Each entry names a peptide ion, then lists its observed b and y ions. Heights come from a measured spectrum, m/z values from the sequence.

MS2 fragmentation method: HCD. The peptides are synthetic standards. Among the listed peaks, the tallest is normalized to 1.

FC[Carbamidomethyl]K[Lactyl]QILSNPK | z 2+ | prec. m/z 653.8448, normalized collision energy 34
147.1128 / 0.297 [y1]
244.1656 / 1.000 [y2]
358.2085 / 0.257 [y3]
445.2405 / 0.581 [y4]
500.2953 / 0.074 [y8^2]
558.3246 / 0.792 [y5]
671.4086 / 0.705 [y6]
799.4672 / 0.787 [y7]
999.5833 / 0.977 [y8]

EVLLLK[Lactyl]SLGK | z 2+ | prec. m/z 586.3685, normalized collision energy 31
147.1128 / 0.128 [y1]
204.1343 / 0.158 [y2]
229.1183 / 1.000 [b2]
317.2183 / 0.131 [y3]
342.2024 / 0.247 [b3]
359.2289 / 0.058 [y6^2]
404.2504 / 0.302 [y4]
415.7709 / 0.066 [y7^2]
428.2629 / 0.045 [b7^2]
455.2864 / 0.057 [b4]
472.3130 / 0.004 [y8^2]
604.3665 / 0.414 [y5]
717.4505 / 0.721 [y6]
768.4866 / 0.003 [b6]
830.5346 / 0.412 [y7]
943.6187 / 0.276 [y8]
1042.6870 / 0.013 [y9]

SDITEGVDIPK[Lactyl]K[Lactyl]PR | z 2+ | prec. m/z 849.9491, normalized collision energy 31
175.1190 / 0.182 [y1]
203.0663 / 0.153 [b2]
272.1717 / 0.250 [y2]
316.1503 / 0.137 [b3]
472.2878 / 0.056 [y3]
499.2875 / 0.005 [y7^2]
546.2406 / 0.047 [b5]
577.3324 / 0.006 [y9^2]
603.2620 / 0.095 [b6]
672.4039 / 0.081 [y4]
702.3304 / 0.020 [b7]
714.3668 / 0.006 [b12^2]
769.4567 / 1.000 [y5]
817.3574 / 0.004 [b8]
882.5407 / 0.158 [y6]
997.5677 / 0.630 [y7]
1096.6361 / 0.118 [y8]
1153.6576 / 0.337 [y9]
1282.7002 / 0.049 [y10]
1383.7478 / 0.058 [y11]

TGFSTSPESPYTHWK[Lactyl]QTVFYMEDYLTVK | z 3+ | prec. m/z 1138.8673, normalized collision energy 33
147.1128 / 0.979 [y1]
159.0764 / 0.565 [b2]
246.1812 / 0.650 [y2]
306.1448 / 0.750 [b3]
347.2289 / 1.000 [y3]
393.1768 / 0.465 [b4]
460.3130 / 0.622 [y4]
623.3763 / 0.924 [y5]
738.4033 / 0.398 [y6]
867.4458 / 0.479 [y7]
998.4863 / 0.750 [y8]
1161.5497 / 0.579 [y9]
1261.1090 / 0.245 [y19^2]
1304.6250 / 0.275 [y20^2]
1308.6180 / 0.825 [y10]
1407.6865 / 0.543 [y11]
1508.7341 / 0.729 [y12]
1636.7927 / 0.303 [y13]
1836.9088 / 0.504 [y14]

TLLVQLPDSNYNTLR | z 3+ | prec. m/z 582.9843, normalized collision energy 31
175.1190 / 0.734 [y1]
215.1390 / 1.000 [b2]
288.2030 / 0.669 [y2]
328.2231 / 0.723 [b3]
333.6821 / 0.049 [y5^2]
389.2507 / 0.191 [y3]
390.7036 / 0.008 [y6^2]
427.2915 / 0.263 [b4]
503.2936 / 0.727 [y4]
540.2595 / 0.504 [y9^2]
555.3501 / 0.199 [b5]
596.8015 / 0.015 [y10^2]
660.8307 / 0.027 [y11^2]
666.3569 / 0.661 [y5]
668.4341 / 0.186 [b6]
710.3650 / 0.060 [y12^2]
780.3999 / 0.294 [y6]
867.4319 / 0.506 [y7]
967.5459 / 0.011 [b9]
982.4589 / 0.346 [y8]
1079.5116 / 0.645 [y9]
1192.5957 / 0.074 [y10]

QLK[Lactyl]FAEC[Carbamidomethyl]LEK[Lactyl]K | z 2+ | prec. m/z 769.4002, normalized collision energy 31
147.1128 / 1.000 [y1]
242.1499 / 0.440 [b2]
347.2289 / 0.570 [y2]
439.7180 / 0.070 [y6^2]
442.2660 / 0.563 [b3]
476.2715 / 0.130 [y3]
531.7681 / 0.092 [b8^2]
589.3555 / 0.097 [y4]
749.3862 / 0.052 [y5]
878.4288 / 0.055 [y6]
949.4448 / 0.010 [b7]
949.4659 / 0.010 [y7]

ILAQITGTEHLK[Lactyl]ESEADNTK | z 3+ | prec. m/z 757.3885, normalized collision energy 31
147.1128 / 0.156 [y1]
227.1754 / 1.000 [b2]
248.1605 / 0.153 [y2]
298.2125 / 0.194 [b3]
362.2034 / 0.203 [y3]
382.6747 / 0.008 [y7^2]
426.2711 / 0.159 [b4]
477.2303 / 0.111 [y4]
532.7904 / 0.007 [b10^2]
539.3552 / 0.036 [b5]
547.2540 / 0.010 [y9^2]
548.2675 / 0.139 [y5]
640.4028 / 0.007 [b6]
672.3255 / 0.041 [y11^2]
677.3101 / 0.054 [y6]
736.8468 / 0.016 [y12^2]
753.9117 / 0.023 [b13^2]
764.3421 / 0.129 [y7]
787.3707 / 0.032 [y13^2]
815.8814 / 0.298 [y14^2]
866.4052 / 0.633 [y15^2]
893.3847 / 0.108 [y8]
922.9473 / 0.379 [y16^2]
986.9766 / 0.149 [y17^2]
1022.4951 / 0.441 [y18^2]
1079.0371 / 0.130 [y19^2]
1093.5007 / 0.182 [y9]
1206.5848 / 0.106 [y10]
1343.6438 / 0.069 [y11]
1472.6864 / 0.017 [y12]
1573.7340 / 0.002 [y13]
1630.7555 / 0.048 [y14]
1731.8032 / 0.021 [y15]
1844.8872 / 0.003 [y16]

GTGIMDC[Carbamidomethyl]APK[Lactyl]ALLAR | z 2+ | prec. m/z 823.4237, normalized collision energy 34
159.0764 / 0.032 [b2]
175.1190 / 1.000 [y1]
216.0979 / 0.036 [b3]
246.1561 / 0.527 [y2]
329.1819 / 0.176 [b4]
359.2401 / 0.390 [y3]
460.2224 / 0.063 [b5]
575.2494 / 0.213 [b6]

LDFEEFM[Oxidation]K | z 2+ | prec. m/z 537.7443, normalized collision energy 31
147.1128 / 0.489 [y1]
229.1183 / 0.999 [b2]
294.1482 / 0.551 [y2]
376.1867 / 0.086 [b3]
423.6888 / 0.149 [y6^2]
441.2166 / 0.469 [y3]
505.2293 / 0.091 [b4]
570.2592 / 0.485 [y4]
699.3018 / 0.548 [y5]
781.3403 / 0.019 [b6]
846.3702 / 1.000 [y6]
961.3972 / 0.473 [y7]

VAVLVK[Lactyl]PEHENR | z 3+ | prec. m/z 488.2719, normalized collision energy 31
171.1128 / 0.652 [b2]
175.1190 / 0.259 [y1]
270.1812 / 0.121 [b3]
278.1353 / 0.031 [y4^2]
289.1619 / 0.104 [y2]
383.2653 / 0.078 [b4]
390.2549 / 0.006 [b7^2]
391.1830 / 0.197 [y6^2]
418.2045 / 0.023 [y3]
482.3337 / 0.012 [b5]
491.2411 / 0.522 [y7^2]
540.7753 / 0.278 [y8^2]
555.2634 / 0.058 [y4]
597.3173 / 0.157 [y9^2]
646.8515 / 0.085 [y10^2]
682.3701 / 0.046 [y11^2]
682.4498 / 0.002 [b6]
684.3060 / 0.042 [y5]
781.3588 / 1.000 [y6]
981.4749 / 0.188 [y7]
1080.5432 / 0.099 [y8]
1193.6273 / 0.012 [y9]

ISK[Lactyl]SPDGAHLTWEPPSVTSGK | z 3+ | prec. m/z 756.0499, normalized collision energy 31
147.1128 / 0.126 [y1]
201.1234 / 0.323 [b2]
204.1343 / 0.103 [y2]
291.1663 / 0.162 [y3]
293.1658 / 0.001 [b5^2]
338.1872 / 0.035 [y7^2]
386.7136 / 0.184 [y8^2]
392.2140 / 0.151 [y4]
401.2395 / 0.074 [b3]
483.2380 / 0.112 [b9^2]
488.2715 / 0.066 [b4]
491.2824 / 0.067 [y5]
578.3144 / 0.059 [y6]
651.3405 / 0.057 [y12^2]
675.3672 / 0.123 [y7]
683.3435 / 0.084 [b12^2]
719.8699 / 0.097 [y13^2]
757.3727 / 0.199 [b7]
772.4199 / 1.000 [y8]
783.8992 / 0.140 [y15^2]
796.3912 / 0.081 [b14^2]
828.4098 / 0.023 [b8]
841.4127 / 0.027 [y16^2]
844.9175 / 0.004 [b15^2]
888.4336 / 0.021 [b16^2]
889.9390 / 0.283 [y17^2]
901.4625 / 0.151 [y9]
933.4550 / 0.321 [y18^2]
965.4687 / 0.082 [b9]
1033.5131 / 0.157 [y19^2]
1077.0291 / 0.166 [y20^2]
1078.5527 / 0.040 [b10]
1087.5419 / 0.106 [y10]
1188.5895 / 0.214 [y11]
1301.6736 / 0.089 [y12]
1365.6797 / 0.012 [b12]
1438.7325 / 0.022 [y13]
1494.7223 / 0.016 [b13]
1566.7911 / 0.011 [y15]

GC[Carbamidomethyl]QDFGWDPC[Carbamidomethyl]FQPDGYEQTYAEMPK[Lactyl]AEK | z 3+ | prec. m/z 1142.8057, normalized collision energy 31
147.1128 / 0.093 [y1]
218.0594 / 0.003 [b2]
276.1554 / 0.197 [y2]
322.6843 / 0.014 [y5^2]
346.1180 / 0.030 [b3]
347.1925 / 0.193 [y3]
388.2046 / 0.017 [y6^2]
461.1449 / 0.065 [b4]
547.3086 / 0.062 [y4]
644.3614 / 1.000 [y5]
665.2348 / 0.164 [b6]
775.4019 / 0.328 [y6]
830.3821 / 0.018 [y13^2]
851.3141 / 0.025 [b7]
858.8929 / 0.006 [y14^2]
904.4445 / 0.284 [y7]
964.9327 / 0.329 [y16^2]
975.4816 / 0.495 [y8]
1102.4962 / 0.007 [y18^2]
1138.5449 / 0.421 [y9]
1223.4244 / 0.008 [b10]
1239.5925 / 0.335 [y10]
1367.6511 / 0.053 [y11]
1496.6937 / 0.051 [y12]
1595.6042 / 0.031 [b13]
1605.1788 / 0.023 [y26^2]
1659.7571 / 0.028 [y13]
1716.7786 / 0.012 [y14]
1928.8583 / 0.042 [y16]